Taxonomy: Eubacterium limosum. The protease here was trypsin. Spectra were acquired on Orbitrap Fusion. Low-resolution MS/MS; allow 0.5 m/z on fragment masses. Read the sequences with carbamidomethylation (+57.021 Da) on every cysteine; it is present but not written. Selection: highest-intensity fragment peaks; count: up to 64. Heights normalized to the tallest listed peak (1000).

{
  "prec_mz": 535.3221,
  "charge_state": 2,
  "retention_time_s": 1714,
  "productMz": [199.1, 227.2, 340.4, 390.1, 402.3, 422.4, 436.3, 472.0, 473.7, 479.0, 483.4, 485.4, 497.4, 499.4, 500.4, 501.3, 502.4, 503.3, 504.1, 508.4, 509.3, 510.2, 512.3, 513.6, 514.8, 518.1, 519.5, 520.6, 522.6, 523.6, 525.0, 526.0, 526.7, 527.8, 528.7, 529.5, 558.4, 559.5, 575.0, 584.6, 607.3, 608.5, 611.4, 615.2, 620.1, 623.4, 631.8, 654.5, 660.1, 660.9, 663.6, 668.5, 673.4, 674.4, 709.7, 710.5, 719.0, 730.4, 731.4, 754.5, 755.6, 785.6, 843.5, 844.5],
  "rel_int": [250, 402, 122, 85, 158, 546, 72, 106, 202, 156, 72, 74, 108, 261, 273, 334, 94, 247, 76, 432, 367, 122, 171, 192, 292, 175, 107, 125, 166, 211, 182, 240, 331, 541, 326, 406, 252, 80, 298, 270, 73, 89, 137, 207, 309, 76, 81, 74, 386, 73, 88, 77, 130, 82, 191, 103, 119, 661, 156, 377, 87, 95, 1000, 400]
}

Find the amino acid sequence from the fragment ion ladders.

With a charge of 2+, the precursor at m/z 535.3221 amounts to 1068.630 Da as a neutral molecule.

y ladder, read from the C-terminal end, beginning with water plus a proton (19.018):
y ion 402.3: +383.3 = an open gap
y ion 501.3: +99.0 = V
y ion 558.4: +57.1 = G
y ion 673.4: +115.0 = D
y ion 730.4: +57.0 = G
y ion 843.5: +113.1 = L/I
Intact peptide (MH+) less the final y ion: 226.1 = a gap, perhaps E + P, or L/I + L/I

b ladder, read from the N-terminal end, beginning with a proton (1.007):
b2 227.2: +226.2 = a gap, perhaps E + P, or L/I + L/I
b3 340.4: +113.2 = L/I
b5 512.3: +171.9 = a gap, perhaps A + T, or D + G
b ion 668.5: +156.2 = a gap, perhaps R, or G + V
From the end of the b ladder to the whole peptide (MH+, less water): 383.1 = an open gap

Result: [226.2]LGDGV[383.3], incomplete where a mass is shown. Mass does not tell L from I, so L stands for either.

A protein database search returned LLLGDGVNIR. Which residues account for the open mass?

226.2 Da is LL, whose residues add up to 226.168.
383.3 Da is NIR, whose residues add up to 383.228.
The peptide's calculated mass is 1068.629 Da.

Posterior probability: 0.99
Ion assignments: 402.3: y_3 | 501.3: y_4 | 558.4: y_5 | 673.4: y_6 | 730.4: y_7 | 843.5: y_8 | 422.4: y_8^2 | 479.0: y_9^2 | 227.2: b_2 | 340.4: b_3 | 512.3: b_5 | 668.5: b_7 | 483.4: y_4-18 | 199.1: a_2 | 526.7: precursor-18^2 | 502.4: y_4 iso1 | 559.5: y_5 iso1 | 731.4: y_7 iso1 | 844.5: y_8 iso1